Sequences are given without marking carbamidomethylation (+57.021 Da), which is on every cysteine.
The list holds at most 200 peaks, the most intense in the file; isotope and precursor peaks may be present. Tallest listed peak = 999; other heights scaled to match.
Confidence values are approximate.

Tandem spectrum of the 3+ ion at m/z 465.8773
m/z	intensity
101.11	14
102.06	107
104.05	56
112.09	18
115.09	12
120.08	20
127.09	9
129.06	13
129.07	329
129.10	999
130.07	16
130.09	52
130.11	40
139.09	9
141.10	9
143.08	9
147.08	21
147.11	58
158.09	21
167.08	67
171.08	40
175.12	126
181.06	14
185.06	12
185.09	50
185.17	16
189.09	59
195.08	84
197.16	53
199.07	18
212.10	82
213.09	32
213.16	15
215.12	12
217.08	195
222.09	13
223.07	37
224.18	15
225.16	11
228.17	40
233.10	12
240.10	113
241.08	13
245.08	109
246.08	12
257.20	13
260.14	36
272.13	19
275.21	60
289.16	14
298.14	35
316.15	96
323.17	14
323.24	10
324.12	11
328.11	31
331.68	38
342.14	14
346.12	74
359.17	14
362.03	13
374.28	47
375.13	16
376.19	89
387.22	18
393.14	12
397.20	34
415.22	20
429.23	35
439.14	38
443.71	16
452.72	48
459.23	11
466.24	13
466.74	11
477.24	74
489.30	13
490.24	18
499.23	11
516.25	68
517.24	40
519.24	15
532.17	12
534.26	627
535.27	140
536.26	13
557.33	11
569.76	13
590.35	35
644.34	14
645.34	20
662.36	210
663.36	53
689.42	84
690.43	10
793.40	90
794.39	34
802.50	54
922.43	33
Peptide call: EQTDEMKGTSNR - confident
Monoisotopic mass: 1394.6096 Da | Bonds covered: 10 of 11 | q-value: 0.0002 | Residues whose order the peaks leave open: E1-Q2
Peak labels: 175.12: y(1); 289.16: y(2); 376.19: y(3); 477.24: y(4); 534.26: y(5); 662.36: y(6); 331.68: y(6)²⁺; 793.40: y(7); 397.20: y(7)²⁺; 922.43: y(8); 519.24: y(9)²⁺; 569.76: y(10)²⁺; 158.09: y(1)-NH3; 272.13: y(2)-NH3; 359.17: y(3)-NH3; 459.23: y(4)-H2O; 516.25: y(5)-H2O; 517.24: y(5)-NH3; 644.34: y(6)-H2O; 645.34: y(6)-NH3; 323.17: y(6)-NH3²⁺; 452.72: y(8)-H2O²⁺; 240.10: b(2)-H2O; 241.08: b(2)-NH3; 102.06: a(1); 328.11: TDE-H2O internal; 346.12: TDE internal; 101.11: imm K; 104.05: imm M; 112.09: imm R-NH3; 535.27: y(5) isotope; 536.26: y(5) 2nd isotope; 663.36: y(6) isotope; 794.39: y(7) isotope

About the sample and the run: The sample derives from Hyphomicrobium sp. MC8b. Sample details: strain: MC8b; material: cells; medium: mineral minimal medium; time: exponential phase; genome: PRJEB40967. Digested with trypsin. Acquisition was done on Q Exactive HF.